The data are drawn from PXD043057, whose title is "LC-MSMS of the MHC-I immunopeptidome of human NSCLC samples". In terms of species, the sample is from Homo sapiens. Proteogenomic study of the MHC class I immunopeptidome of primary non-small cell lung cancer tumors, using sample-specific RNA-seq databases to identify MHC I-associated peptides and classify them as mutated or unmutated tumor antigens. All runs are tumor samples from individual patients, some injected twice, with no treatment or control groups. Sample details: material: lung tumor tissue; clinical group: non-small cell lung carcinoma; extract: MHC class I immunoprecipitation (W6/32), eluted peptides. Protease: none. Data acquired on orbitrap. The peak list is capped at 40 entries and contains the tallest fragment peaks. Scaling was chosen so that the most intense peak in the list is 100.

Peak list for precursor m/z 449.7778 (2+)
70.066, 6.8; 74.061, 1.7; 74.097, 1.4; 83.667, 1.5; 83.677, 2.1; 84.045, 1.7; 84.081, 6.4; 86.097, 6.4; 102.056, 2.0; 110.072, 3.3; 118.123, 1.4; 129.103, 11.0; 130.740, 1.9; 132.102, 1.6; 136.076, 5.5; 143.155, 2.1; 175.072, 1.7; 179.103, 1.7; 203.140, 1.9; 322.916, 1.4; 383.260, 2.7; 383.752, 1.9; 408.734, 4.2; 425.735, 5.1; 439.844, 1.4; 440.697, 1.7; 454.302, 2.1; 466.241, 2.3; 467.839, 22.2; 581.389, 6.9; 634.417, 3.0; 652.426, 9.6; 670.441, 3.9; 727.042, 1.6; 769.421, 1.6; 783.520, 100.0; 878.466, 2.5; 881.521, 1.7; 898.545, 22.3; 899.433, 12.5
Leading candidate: DPKRAKAL - 45%; else KRAPKADI - 30%
Another sequence also explains some of the peaks.
Peak identities, assuming the first: 70.066 (immonium P), 84.081 (immonium K-NH3), 86.097 (immonium L/I), 132.102 (y1), 203.140 (y2), 383.752 (y7-NH3^2), 581.389 (PKRAK internal), 652.426 (PKRAKA internal), 783.520 (y7), 898.545 (p)